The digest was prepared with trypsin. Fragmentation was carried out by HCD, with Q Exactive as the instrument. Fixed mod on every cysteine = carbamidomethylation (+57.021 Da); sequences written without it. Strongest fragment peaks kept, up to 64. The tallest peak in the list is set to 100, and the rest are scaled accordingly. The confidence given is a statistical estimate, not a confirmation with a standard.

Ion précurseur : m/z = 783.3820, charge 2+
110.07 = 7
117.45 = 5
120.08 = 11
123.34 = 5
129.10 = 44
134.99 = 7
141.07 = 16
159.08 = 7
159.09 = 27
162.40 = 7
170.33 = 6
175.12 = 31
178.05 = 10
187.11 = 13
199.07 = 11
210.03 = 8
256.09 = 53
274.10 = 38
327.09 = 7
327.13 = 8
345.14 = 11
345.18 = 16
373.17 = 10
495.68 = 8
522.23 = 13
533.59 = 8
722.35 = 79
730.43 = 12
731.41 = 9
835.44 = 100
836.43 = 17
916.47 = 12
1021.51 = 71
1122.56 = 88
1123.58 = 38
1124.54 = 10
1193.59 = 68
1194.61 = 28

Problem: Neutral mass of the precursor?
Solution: Neutral mass = 2 × (m/z − 1.00728) = 1564.749 Da.

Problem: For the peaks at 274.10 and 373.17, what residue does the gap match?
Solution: Peak-to-peak difference 99.07; matches valine (V), residue mass 99.07.

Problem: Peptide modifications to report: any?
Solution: None to report.

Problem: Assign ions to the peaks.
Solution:
175.12	y1
522.23	y4
722.35	y6
835.44	y7
1021.51	y8
1122.56	y9
1193.59	y10
159.08	b2
274.10	b3
373.17	b4
141.07	b2-H2O
256.09	b3-H2O
345.18	a4
159.09	Imm-W

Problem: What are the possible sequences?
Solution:
1) GTDVATWISIMSER (prob. 0.99)

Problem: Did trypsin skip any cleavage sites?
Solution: There are none.

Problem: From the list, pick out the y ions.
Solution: y1, y4, y6, y7, y8, y9 and y10.